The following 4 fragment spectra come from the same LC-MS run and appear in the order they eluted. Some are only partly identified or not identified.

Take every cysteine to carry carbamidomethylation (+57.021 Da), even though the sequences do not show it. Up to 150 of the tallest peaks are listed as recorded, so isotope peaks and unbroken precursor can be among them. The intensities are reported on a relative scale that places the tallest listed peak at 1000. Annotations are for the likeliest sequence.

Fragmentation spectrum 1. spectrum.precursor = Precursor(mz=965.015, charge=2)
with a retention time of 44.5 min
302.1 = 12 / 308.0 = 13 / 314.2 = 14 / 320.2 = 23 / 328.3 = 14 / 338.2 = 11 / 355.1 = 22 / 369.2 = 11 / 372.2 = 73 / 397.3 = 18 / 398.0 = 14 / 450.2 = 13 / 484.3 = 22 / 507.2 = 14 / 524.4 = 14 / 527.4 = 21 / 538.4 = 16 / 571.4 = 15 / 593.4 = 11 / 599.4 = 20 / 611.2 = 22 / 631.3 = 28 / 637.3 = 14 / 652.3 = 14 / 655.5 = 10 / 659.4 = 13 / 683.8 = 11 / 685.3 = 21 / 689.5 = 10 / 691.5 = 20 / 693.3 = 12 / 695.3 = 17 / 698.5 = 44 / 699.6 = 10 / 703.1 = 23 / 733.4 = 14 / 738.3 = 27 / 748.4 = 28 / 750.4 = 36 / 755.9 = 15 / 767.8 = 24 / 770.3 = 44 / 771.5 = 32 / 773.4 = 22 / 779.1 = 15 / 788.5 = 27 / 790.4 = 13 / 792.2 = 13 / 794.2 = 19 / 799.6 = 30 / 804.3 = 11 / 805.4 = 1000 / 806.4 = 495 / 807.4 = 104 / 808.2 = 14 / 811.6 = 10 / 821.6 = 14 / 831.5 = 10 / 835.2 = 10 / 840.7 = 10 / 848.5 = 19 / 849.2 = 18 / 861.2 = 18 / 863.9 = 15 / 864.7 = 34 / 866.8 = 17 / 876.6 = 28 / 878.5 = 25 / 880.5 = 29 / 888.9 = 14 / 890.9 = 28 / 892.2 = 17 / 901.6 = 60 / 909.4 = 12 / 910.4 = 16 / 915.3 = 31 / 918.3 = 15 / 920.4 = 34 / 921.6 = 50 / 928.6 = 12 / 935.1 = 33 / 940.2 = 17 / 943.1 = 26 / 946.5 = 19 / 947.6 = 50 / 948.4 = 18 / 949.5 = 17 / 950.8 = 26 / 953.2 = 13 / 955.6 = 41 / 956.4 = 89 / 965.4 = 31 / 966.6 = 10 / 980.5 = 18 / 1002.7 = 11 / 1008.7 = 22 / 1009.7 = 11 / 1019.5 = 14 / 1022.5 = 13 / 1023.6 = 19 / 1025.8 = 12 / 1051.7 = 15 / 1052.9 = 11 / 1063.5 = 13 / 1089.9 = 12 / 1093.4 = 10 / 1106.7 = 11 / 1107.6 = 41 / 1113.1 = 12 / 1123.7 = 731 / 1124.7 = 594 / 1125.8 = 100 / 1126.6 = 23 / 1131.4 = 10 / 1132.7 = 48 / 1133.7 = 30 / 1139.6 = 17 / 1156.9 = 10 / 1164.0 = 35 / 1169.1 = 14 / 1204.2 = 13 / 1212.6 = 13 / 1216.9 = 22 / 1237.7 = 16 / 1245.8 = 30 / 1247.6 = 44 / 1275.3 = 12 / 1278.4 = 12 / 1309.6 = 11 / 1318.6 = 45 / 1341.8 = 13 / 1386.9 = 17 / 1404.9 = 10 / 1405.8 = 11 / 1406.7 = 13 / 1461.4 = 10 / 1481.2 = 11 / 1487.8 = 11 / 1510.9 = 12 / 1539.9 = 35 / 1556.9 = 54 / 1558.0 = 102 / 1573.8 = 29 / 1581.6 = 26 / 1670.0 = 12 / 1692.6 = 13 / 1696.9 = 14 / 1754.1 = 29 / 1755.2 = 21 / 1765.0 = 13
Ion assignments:
  355.1 b3-NH3
  372.2 b3
  611.2 y5
  748.4 y6
  805.4 y7
  806.4 y7 iso1
  920.4 y8
  955.6 precursor-H2O(2+)
  956.4 precursor-NH3(2+)
  1008.7 b9
  1009.7 b9 iso1
  1123.7 b10
  1124.7 b10 iso1
  1132.7 y10
  1133.7 y10 iso1
  1245.8 y11
  1556.9 y14
Candidates:
1. SQRPTLLIVDGHSMAFR at M+1 (0.98)
Calculated monoisotopic mass: 1927.0098 Da; Measured neutral mass: 1928.015 Da (M+1 peak); Residues whose order the peaks leave open: S1-R3, P4-L6, I8-V9, S13-R17

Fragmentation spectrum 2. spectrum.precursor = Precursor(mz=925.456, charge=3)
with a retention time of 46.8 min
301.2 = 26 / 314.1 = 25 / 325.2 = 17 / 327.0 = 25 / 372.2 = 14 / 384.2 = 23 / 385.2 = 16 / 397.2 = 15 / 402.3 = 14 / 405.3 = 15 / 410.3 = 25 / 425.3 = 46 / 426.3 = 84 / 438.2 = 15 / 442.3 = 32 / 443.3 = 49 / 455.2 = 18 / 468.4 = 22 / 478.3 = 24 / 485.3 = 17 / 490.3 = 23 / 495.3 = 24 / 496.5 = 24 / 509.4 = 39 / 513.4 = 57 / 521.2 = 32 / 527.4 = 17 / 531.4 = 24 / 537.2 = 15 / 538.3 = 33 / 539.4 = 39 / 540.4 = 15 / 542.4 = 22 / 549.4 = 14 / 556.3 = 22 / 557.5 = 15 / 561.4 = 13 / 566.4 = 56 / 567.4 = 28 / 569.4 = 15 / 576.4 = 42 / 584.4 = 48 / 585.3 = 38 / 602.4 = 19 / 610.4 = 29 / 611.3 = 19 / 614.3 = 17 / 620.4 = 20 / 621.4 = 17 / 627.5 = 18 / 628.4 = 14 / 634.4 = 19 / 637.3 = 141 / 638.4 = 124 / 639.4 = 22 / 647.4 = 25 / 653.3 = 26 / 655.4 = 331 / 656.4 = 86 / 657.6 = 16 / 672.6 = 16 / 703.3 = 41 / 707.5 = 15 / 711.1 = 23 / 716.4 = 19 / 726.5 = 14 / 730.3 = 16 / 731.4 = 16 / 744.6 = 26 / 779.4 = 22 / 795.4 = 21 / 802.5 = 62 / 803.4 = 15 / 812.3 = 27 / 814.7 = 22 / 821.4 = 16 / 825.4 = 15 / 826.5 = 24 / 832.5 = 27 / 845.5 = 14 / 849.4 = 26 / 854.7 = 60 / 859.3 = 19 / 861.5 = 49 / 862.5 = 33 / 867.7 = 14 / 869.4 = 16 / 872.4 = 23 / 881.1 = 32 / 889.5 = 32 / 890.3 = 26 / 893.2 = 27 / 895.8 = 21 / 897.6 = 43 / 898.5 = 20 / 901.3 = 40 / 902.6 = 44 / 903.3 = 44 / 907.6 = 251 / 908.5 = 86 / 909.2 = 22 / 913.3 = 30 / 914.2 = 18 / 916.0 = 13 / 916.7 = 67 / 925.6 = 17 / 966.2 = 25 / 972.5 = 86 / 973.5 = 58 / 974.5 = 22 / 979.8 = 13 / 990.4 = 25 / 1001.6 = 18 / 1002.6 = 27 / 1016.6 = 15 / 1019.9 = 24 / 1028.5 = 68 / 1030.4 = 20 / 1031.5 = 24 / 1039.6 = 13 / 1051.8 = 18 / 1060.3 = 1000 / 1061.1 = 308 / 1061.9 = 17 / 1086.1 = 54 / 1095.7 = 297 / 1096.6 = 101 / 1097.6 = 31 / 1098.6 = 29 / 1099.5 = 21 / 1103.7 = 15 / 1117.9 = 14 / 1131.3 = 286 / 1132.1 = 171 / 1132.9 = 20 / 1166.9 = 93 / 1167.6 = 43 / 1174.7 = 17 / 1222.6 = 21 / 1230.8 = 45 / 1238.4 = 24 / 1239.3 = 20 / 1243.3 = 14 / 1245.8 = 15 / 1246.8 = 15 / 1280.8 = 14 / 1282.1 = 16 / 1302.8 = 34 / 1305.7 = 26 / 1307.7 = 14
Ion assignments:
  314.1 b3
  442.3 b4
  513.4 b5
  576.4 y4
  584.4 b6
  637.3 b7-H2O
  647.4 y5
  655.4 b7
  656.4 b7 iso1
  1060.3 y19(2+)
  1095.7 y20(2+)
  1131.3 y21(2+)
  1166.9 y22(2+)
  1305.7 y11
Candidates:
1. LVTQAAAPGQM(+15.99)VAVDSEHSAFAQCLR at M+1 (0.90)
Calculated monoisotopic mass: 2772.3323 Da; Measured neutral mass: 2773.346 Da (M+1 peak); Residues whose order the peaks leave open: L1-T3, P8-D15, S16-F21, Q23-R26

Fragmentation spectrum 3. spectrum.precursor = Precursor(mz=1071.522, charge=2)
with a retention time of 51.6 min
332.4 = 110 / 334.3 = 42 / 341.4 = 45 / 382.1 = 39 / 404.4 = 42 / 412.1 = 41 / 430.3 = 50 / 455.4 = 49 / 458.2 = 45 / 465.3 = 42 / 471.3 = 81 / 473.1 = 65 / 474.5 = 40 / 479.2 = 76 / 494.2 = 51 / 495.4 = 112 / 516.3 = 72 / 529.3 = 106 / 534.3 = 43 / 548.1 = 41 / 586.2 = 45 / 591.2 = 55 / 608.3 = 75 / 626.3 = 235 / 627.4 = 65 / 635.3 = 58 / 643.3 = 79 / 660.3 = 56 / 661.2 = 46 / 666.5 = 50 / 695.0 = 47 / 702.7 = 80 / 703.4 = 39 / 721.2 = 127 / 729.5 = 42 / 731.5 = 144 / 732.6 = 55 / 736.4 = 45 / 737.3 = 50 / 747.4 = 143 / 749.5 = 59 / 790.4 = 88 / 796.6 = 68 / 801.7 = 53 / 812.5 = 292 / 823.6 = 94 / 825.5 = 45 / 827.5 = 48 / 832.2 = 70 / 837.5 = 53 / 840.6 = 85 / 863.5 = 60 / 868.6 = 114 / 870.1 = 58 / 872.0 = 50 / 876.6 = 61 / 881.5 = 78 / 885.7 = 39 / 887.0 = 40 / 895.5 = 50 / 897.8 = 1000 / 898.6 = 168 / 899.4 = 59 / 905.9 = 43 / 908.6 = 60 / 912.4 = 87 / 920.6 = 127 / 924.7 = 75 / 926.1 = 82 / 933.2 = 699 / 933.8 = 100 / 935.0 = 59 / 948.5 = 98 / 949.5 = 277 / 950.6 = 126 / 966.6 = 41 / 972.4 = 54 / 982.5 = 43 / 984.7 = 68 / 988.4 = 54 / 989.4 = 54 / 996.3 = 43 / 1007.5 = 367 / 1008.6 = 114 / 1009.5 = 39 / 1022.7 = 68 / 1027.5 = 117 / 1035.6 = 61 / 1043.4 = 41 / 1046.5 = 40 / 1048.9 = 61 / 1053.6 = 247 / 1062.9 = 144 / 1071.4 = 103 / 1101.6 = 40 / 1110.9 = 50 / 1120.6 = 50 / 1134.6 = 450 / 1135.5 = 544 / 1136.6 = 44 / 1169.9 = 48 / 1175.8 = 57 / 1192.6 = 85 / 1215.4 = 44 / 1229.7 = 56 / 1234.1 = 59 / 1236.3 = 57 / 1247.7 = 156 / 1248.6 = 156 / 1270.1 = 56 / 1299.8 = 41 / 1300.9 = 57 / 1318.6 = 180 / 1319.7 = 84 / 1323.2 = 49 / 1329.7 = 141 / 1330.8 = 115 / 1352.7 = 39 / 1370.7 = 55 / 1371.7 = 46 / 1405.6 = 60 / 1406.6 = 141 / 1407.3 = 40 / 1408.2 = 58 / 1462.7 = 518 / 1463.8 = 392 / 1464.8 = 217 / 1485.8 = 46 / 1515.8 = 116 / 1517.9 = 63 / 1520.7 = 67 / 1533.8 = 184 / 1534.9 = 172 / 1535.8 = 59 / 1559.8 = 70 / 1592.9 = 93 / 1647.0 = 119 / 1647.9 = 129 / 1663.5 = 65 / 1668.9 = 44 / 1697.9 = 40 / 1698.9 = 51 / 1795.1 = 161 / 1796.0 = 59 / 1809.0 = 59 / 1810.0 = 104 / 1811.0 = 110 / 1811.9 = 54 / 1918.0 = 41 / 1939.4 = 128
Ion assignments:
  332.4 y3
  495.4 y4
  626.3 y5
  627.4 y5 iso1
  736.4 b7
  812.5 y6
  823.6 b8
  876.6 b9-H2O
  897.8 y16(2+)
  933.2 y17(2+)
  949.5 y7
  950.6 y7 iso1
  1007.5 b10
  1008.6 b10 iso1
  1134.6 y9
  1192.6 b12
  1247.7 y10
  1318.6 y11
  1319.7 y11 iso1
  1329.7 b13
  1330.8 b13 iso1
  1405.6 y12
  1462.7 y13
  1463.8 y13 iso1
  1515.8 b14
  1533.8 y14
  1534.9 y14 iso1
  1647.0 b15
  1647.9 b15 iso1
  1810.0 b16
  1811.0 b16 iso1
Candidates:
1. YIAPYAGSAIGQHWMYQGK at M+1 (0.99)
Calculated monoisotopic mass: 2140.0200 Da; Measured neutral mass: 2141.029 Da (M+1 peak); Residues whose order the peaks leave open: Y1-I2, P4-Y5, G11-Q12, Q17-K19

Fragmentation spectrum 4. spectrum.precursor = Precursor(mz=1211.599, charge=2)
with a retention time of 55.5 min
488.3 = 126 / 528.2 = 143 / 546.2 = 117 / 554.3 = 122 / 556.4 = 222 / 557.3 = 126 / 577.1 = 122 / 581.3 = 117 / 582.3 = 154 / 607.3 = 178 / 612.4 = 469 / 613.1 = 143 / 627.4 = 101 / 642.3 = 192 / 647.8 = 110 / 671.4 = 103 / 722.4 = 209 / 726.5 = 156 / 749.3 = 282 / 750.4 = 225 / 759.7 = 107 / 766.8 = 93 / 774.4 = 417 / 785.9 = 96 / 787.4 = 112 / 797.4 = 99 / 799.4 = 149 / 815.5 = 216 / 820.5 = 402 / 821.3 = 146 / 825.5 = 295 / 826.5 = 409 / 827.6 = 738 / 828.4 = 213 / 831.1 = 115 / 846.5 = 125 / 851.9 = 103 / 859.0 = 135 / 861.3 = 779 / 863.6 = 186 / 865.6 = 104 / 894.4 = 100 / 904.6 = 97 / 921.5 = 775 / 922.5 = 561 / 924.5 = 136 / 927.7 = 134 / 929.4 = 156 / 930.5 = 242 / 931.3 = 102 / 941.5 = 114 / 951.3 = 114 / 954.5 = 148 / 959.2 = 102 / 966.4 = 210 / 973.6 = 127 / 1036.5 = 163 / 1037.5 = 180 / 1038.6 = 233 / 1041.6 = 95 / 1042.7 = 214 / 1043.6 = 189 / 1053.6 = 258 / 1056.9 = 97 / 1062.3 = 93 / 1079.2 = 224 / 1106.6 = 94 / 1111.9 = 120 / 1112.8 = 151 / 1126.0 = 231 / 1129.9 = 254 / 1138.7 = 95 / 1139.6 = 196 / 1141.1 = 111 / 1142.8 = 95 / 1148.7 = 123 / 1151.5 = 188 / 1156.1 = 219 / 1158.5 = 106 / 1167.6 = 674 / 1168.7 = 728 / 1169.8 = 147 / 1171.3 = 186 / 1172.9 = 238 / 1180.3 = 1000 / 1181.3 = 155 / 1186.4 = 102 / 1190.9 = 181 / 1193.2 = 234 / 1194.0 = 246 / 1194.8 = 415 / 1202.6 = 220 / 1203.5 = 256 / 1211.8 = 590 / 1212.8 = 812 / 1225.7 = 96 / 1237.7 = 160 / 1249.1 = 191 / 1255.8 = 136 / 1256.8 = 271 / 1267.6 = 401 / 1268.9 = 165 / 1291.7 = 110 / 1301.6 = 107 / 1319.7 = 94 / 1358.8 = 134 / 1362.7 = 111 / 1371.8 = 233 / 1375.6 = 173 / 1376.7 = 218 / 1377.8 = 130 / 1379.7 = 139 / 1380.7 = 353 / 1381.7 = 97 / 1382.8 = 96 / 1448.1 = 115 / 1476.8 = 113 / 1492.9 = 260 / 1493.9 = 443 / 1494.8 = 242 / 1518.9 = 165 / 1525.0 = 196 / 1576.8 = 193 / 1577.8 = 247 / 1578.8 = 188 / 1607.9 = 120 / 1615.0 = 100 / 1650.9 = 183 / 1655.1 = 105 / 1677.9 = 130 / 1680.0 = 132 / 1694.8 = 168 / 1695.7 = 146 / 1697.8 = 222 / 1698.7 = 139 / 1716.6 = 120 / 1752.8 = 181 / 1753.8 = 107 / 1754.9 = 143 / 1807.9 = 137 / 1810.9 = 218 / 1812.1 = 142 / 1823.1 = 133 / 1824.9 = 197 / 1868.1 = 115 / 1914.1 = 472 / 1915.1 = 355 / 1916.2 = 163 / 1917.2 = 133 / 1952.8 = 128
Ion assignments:
  556.4 y4
  929.4 b10
  1037.5 y9
  1042.7 b11
  1168.7 y10
  1169.8 y10 iso1
  1202.6 precursor-H2O(2+)
  1267.6 y11
  1380.7 y12
  1381.7 y12 iso1
  1493.9 y13
  1494.8 y13 iso1
  1752.8 y16
  1753.8 y16 iso1
  1952.8 y18
Candidates:
1. ATALLEAGSDLLVMDTAHGHQ(+0.98)DR (0.75)
2. ATALLEAGSDLLVMDTAHGHQDR at M+1 (0.15)
Measured neutral mass: 2421.183 Da

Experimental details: The sample was sourced from Cutibacterium granulosum DSM 20700. Peptides were produced with trypsin as the protease. For these measurements the instrument was Orbitrap Fusion Lumos and fragmentation was done by CID. Fragment masses are of low resolution, good to about 0.5 m/z.